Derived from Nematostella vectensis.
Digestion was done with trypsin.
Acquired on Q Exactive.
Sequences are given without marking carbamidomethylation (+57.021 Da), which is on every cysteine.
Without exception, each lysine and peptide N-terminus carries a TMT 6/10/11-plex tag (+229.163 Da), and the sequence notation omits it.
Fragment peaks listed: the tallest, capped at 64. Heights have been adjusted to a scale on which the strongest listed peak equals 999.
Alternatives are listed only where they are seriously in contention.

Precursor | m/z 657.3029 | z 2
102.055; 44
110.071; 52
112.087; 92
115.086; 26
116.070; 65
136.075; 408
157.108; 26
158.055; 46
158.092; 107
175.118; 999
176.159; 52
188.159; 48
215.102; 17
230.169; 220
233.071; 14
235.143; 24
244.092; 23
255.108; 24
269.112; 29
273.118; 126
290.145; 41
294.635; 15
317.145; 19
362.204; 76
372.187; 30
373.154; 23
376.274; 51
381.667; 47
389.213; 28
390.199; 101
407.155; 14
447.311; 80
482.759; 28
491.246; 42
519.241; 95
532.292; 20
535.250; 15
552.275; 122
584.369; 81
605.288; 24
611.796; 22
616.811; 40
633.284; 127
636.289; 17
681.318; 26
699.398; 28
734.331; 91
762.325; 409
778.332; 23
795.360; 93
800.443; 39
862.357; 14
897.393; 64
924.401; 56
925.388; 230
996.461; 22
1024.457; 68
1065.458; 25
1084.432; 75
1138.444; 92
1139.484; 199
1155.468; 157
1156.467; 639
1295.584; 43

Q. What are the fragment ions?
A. y1 (175.118), b4 (762.325), imm. Y (136.075), b5 (925.388), tag ion (230.169), b7 (1139.484), b3 (633.284), y2-17 (273.118), y4 (552.275), y1-17 (158.092), b1 (390.199), b2 (519.241), y6 (795.360), imm. R-17 (112.087), a4 (734.331), a1 (362.204), b6 (1024.457), a5 (897.393), y7 (924.401), imm. E (102.055), a2 (491.246), y2 (290.145), y3-17 (372.187), y3 (389.213), y5 (681.318), y1-18 (157.108), a3 (605.288), y6-17 (778.332), internal EN (244.092), a6 (996.461), internal VD (215.102), y4-17 (535.250), internal NEY (407.155)

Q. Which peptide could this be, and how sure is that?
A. CENEYVDR (confidence 99%)

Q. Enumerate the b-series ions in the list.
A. b1, b2, b3, b4, b5, b6 and b7.

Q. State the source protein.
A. Propionyl-CoA carboxylase beta chain, mitochondrial (NEMVEDRAFT_v1g188859, A7SED5), residues 490 to 497.

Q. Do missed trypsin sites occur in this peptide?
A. Zero.

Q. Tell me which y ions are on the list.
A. y1, y2, y3, y4, y5, y6 and y7.